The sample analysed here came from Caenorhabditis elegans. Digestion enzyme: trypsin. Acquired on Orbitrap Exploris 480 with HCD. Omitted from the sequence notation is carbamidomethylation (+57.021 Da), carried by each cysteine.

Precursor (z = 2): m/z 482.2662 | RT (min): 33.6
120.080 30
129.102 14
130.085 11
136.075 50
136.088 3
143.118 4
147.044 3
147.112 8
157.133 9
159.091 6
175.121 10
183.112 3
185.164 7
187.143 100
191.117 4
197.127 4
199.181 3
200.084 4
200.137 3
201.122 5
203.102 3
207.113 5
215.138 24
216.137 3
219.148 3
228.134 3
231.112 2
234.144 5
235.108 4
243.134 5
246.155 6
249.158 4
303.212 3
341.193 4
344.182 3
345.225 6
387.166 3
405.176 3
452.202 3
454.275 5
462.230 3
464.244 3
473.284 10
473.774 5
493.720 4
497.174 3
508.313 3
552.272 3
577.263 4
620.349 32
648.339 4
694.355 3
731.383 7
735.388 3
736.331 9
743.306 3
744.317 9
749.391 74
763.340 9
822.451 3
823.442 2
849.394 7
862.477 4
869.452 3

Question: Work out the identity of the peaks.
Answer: 175.121 (y1) | 246.155 (y2) | 345.225 (y3) | 473.284 (y4) | 620.349 (y5) | 749.391 (y6) | 862.477 (y7) | 215.138 (b2) | 344.182 (b3) | 731.383 (y6-18) | 197.127 (b2-18) | 187.143 (a2) | 200.137 (internal QV-28) | 228.134 (internal QV) | 243.134 (internal LE) | 387.166 (internal EFQ-18) | 405.176 (internal EFQ) | 120.080 (imm(F))

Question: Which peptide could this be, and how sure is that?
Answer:
- TLEFQVAR, 99%

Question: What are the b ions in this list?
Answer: b2 and b3.

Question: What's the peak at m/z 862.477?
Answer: Peak at m/z 862.477, assigned y7: the last 7 residues (LEFQVAR), charge 1+.

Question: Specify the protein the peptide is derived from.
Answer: Phenylalanine--tRNA ligase beta subunit (fars-3, Q19713), residues 445 to 452.

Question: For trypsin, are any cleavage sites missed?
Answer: None present.